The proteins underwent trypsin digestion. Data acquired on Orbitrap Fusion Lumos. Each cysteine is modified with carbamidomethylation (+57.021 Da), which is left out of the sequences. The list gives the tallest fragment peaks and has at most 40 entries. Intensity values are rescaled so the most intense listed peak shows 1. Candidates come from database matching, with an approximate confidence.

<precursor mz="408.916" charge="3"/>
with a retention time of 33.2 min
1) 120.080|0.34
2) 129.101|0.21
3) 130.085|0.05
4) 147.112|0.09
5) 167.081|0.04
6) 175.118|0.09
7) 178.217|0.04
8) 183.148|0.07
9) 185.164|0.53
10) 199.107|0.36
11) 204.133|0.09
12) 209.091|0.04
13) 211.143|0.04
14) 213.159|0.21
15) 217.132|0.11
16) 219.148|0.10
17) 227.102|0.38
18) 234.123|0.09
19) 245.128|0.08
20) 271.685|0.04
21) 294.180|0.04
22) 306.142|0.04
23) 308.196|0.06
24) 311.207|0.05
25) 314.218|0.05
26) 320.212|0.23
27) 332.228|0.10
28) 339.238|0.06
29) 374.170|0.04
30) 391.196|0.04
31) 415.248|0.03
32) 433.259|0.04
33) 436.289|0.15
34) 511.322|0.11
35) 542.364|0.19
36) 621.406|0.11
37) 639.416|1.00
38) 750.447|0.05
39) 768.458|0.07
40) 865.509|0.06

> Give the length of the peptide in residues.
It has 11 residues.

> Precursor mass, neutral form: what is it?
M = (m/z − 1.00728) × 3 = 1223.726 Da.

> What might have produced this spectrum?
IVFPEPPIKGK
Certainty: firm

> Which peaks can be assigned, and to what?
imm F	120.080
y1-H2O	129.101
y1-NH3	130.085
y1	147.112
int(PI-CO)	183.148
a2	185.164
int(PE-CO)	199.107
y2	204.133
int(PE-H2O)	209.091
int(PI)	211.143
b2	213.159
int(FP-CO)	217.132
int(PE)	227.102
int(FP)	245.128
y5^2	271.685
int(PPI)	308.196
y3-H2O	314.218
y6^2	320.212
y3	332.228
int(PIK)	339.238
int(FPE)	374.170
y8^2	433.259
int(PPIK)	436.289
y5	542.364
y6	639.416
y7-H2O	750.447
y7	768.458
y8	865.509

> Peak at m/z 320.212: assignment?
The ion at m/z 320.212 is y6^2, corresponding to the last 6 residues (PPIKGK), charge 2+.

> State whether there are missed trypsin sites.
1 missed: after K9.

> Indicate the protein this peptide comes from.
Cytochrome c assembly protein (Fjoh_2951, A5FFP0), residues 279 to 289.